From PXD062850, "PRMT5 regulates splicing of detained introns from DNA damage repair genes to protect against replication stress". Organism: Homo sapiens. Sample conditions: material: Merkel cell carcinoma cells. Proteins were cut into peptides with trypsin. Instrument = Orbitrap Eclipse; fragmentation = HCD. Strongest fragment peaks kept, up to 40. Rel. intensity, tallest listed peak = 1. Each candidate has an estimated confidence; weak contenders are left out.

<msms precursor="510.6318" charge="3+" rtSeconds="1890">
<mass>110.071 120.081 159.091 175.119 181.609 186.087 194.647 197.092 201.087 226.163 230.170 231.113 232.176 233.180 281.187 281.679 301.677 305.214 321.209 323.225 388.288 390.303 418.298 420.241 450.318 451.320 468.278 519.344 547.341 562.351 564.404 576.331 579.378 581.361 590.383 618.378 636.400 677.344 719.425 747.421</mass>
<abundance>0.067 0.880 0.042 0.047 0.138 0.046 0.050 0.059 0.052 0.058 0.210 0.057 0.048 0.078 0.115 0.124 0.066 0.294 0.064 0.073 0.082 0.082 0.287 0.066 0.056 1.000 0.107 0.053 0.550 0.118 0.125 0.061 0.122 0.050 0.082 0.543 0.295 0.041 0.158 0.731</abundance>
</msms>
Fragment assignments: 451.32 is y_1 +K[TMTpro]; 226.16 is y_1++; 579.38 is y_2 +Q; 636.40 is y_3 +G; 418.30 is b_1 +[TMTpro]-L; 547.34 is b_2 +E; 618.38 is b_3 +A; 747.42 is b_4 +E; 562.35 is y_2-NH3; 281.68 is y_2-NH3++; 390.30 is a_1; 519.34 is a_2; 590.38 is a_3; 719.43 is a_4; 186.09 is GQ internal; 201.09 is EA internal; 120.08 is immonium F; 305.21 is intact tag
Ranked matches: {"[TMTpro]-LEAEFGQK[TMTpro]": "almost certain"}
PTMs: a TMTpro tag on the N-terminus and a TMTpro tag on K8
Explained intensity: 76%
Neutral mass: 1528.874 Da
Stretches of unproven order: none